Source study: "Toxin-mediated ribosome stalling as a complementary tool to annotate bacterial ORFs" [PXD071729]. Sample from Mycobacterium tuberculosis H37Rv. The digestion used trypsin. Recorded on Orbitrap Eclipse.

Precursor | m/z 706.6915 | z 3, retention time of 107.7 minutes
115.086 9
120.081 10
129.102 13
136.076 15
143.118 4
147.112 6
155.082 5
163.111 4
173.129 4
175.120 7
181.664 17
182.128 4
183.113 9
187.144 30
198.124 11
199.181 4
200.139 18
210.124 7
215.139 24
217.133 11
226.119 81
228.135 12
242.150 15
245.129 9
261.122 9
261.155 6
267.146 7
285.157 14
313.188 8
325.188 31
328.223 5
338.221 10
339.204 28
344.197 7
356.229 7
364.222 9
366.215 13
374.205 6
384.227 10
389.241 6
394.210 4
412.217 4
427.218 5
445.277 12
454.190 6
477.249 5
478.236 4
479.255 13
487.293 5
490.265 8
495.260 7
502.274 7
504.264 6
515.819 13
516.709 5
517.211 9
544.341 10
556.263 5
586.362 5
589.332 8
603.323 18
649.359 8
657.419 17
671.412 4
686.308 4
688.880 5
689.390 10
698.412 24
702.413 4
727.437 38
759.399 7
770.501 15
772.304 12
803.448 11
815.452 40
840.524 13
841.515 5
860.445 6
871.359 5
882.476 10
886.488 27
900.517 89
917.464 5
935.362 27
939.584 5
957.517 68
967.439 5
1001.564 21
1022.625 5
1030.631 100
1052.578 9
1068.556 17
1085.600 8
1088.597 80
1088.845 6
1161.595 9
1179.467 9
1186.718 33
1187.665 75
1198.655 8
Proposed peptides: {"SM[Oxidation]GHDDLYPFVLPAAVLEK": "probable"}
Modified residues: oxidation on M2
Molecular formula: C97H148N22O29S
Theoretical neutral mass: 2117.0503 Da
Precursor mass error: +1.1 ppm
Share of listed intensity explained: 11%
Bond coverage: 8 of 18
Protein: Uncharacterized protein Rv2568c (Rv2568c, P9WL95)
Protein's organism: Mycobacterium tuberculosis
Fragment annotation: y1 at 147.112; y3 at 389.241; y7 at 727.437; y7^2+ at 364.222; y8 at 840.524; y9 at 939.584; b7 at 772.304; b8 at 935.362; b9^2+ at 516.709; b10 at 1179.467; y1-18 at 129.102; b8-64 at 871.359; imm F at 120.081; imm Y at 136.076
Probably mixed in: QVGVPYILVALNK, 2+, precursor 707.43. Ions: b2 at 228.135; y2 at 261.155; b3 at 285.157; b4 at 384.227; y4 at 445.277; y9 at 1030.631; y11 at 1186.718